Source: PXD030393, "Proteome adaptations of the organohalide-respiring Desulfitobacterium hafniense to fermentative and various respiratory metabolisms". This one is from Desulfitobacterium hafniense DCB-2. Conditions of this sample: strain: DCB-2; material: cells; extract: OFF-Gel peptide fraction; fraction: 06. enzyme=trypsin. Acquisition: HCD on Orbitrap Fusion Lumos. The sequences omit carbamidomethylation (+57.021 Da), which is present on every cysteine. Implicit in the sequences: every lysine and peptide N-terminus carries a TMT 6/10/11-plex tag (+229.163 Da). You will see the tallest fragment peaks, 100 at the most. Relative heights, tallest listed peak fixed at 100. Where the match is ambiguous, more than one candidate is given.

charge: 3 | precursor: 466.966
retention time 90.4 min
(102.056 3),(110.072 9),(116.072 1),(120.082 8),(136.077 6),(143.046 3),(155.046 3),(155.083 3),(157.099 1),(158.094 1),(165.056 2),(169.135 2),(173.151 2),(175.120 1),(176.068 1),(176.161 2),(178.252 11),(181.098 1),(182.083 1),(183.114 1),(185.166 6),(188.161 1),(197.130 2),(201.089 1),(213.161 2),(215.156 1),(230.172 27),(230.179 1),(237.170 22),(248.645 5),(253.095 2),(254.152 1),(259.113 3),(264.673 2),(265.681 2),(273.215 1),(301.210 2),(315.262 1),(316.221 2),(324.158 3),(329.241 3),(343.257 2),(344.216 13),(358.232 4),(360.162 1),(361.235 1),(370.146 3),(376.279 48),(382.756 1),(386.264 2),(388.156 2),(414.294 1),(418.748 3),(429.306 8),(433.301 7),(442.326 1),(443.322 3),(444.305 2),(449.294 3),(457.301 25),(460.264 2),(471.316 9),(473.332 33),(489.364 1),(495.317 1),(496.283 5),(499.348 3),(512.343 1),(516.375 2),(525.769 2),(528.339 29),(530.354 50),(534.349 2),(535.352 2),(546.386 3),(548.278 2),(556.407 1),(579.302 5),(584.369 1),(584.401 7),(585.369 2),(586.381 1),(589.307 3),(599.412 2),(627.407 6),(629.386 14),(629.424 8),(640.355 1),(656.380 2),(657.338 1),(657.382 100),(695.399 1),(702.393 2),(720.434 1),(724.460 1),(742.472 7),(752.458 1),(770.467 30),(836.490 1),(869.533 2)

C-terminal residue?
Lysine (K).

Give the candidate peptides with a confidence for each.
NIAELVGPK (firm, 99%)

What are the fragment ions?
657.382 b4
530.354 y3
376.279 y1
473.332 y2
770.467 b5
528.339 b3
230.172 tag ion
457.301 b2
237.170 y2 2+
629.386 a4
344.216 b1
429.306 a2
629.424 y4
742.472 a5
185.166 internal-LV-CO
155.083 internal-GP
102.056 Imm-E
265.681 y3 2+
213.161 internal-LV
869.533 b6
316.221 a1
752.458 b5-H2O
254.152 internal-VGP
512.343 y3-H2O
640.355 b4-NH3
157.099 internal-VG
201.089 internal-AE

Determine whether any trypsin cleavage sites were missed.
No.

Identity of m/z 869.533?
m/z 869.533 represents b6, namely the first 6 residues (NIAELV), charge 1+.

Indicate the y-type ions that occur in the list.
y1, y2, y3 and y4.

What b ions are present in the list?
b1, b2, b3, b4, b5 and b6.